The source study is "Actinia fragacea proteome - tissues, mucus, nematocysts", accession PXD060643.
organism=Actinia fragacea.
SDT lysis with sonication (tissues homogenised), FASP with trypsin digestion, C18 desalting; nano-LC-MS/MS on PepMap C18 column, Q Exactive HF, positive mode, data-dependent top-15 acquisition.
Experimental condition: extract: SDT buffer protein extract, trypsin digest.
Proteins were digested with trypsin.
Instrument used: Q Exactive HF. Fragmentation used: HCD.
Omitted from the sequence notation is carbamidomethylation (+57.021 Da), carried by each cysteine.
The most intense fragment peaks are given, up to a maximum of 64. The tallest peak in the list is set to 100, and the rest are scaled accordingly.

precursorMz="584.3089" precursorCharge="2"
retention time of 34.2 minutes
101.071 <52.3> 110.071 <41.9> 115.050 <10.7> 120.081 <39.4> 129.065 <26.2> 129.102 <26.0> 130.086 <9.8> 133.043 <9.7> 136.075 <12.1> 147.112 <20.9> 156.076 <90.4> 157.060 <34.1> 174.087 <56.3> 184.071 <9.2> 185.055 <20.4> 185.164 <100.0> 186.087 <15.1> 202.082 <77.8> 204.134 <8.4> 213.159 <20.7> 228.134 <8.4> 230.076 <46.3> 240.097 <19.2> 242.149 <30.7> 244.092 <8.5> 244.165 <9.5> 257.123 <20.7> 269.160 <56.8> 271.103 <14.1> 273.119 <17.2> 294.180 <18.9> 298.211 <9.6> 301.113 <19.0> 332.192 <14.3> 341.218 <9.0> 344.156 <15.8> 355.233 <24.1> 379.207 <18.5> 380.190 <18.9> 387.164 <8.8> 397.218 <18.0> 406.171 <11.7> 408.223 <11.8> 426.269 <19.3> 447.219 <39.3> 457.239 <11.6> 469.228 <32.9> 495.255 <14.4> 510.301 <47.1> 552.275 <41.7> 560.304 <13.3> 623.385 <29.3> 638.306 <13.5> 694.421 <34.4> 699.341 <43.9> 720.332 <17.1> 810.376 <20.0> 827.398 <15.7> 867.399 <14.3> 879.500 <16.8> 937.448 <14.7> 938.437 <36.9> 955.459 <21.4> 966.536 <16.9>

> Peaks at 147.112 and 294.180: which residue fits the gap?
Difference 147.068, in line with phenylalanine (F) (residue mass 147.068).

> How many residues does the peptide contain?
Number of residues: 10.

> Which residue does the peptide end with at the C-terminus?
The residue is lysine (K).

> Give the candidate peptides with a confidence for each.
LVQQFGSNFK - 99%

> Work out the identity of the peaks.
ion	m/z
immonium Q	101.071
immonium F	120.081
y1-H2O	129.102
y1-NH3	130.086
y1	147.112
a2	185.164
b2	213.159
y2	294.180
b3	341.218
internal-FGSN	406.171
y3	408.223
y8-H2O++	469.228
y4	495.255
y5	552.275
y6	699.341
y7-NH3	810.376
y7	827.398
y8-H2O	937.448
y8-NH3	938.437
y8	955.459

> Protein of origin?
GTP cyclohydrolase 1 feedback regulatory protein (LOC116296973, A0A6P8I8H8, Actinia tenebrosa), residues 36 to 45.

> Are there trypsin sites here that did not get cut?
The peptide contains none.

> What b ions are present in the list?
b2 and b3.